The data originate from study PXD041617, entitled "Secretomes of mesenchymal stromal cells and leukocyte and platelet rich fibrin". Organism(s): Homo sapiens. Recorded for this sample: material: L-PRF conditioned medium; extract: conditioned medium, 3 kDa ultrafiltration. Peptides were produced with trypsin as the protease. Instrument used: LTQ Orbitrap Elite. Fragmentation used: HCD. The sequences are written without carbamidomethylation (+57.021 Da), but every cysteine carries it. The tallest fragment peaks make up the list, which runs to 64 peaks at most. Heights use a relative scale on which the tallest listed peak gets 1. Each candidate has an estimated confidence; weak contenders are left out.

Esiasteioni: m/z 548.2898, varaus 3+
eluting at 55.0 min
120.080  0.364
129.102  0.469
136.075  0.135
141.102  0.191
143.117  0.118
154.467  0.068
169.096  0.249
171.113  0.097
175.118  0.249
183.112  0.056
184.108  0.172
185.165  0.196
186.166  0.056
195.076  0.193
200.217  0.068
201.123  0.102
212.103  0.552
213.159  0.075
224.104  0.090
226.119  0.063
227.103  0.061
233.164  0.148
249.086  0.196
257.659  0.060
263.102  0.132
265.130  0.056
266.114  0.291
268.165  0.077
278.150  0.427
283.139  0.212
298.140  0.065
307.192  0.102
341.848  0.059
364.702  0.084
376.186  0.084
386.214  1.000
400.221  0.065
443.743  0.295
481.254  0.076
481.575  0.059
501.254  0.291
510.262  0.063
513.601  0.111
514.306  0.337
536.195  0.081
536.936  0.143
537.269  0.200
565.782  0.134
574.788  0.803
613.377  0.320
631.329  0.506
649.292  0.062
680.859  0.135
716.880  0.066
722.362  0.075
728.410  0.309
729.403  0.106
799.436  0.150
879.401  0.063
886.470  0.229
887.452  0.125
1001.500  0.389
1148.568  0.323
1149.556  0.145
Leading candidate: NPAVLFDSADVKPNR (prob. 99%)
Mods: none; Molecular formula: C72H115N21O23; Monoisotopic mass: 1641.8475 Da; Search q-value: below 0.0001; Species: Homo sapiens; Precursor neutral mass: 1641.848 Da
Peak identities: y3 at 386.214 | y10(2+) at 574.788 | b2 at 212.103 | y11(2+) at 631.329 | y9 at 1001.500 | F immonium at 120.080 | y4 at 514.306 | y10 at 1148.568 | y5 at 613.377 | y6 at 728.410 | y8(2+) at 443.743 | y9(2+) at 501.254 | b3-17 at 266.114 | y1 at 175.118 | PA internal at 169.096 | y8 at 886.470 | b3 at 283.139 | VL-28 internal at 185.165 | b2-17 at 195.076 | PA-28 internal at 141.102 | a2 at 184.108 | y7 at 799.436 | y12(2+) at 680.859 | y10-18(2+) at 565.782 | FD internal at 263.102 | AV-28 internal at 143.117 | y5(2+) at 307.192 | AV internal at 171.113 | y6(2+) at 364.702 | LFD internal at 376.186 | PAV internal at 268.165 | VL internal at 213.159 | y7(2+) at 400.221 | y4(2+) at 257.659 | b3-18 at 265.130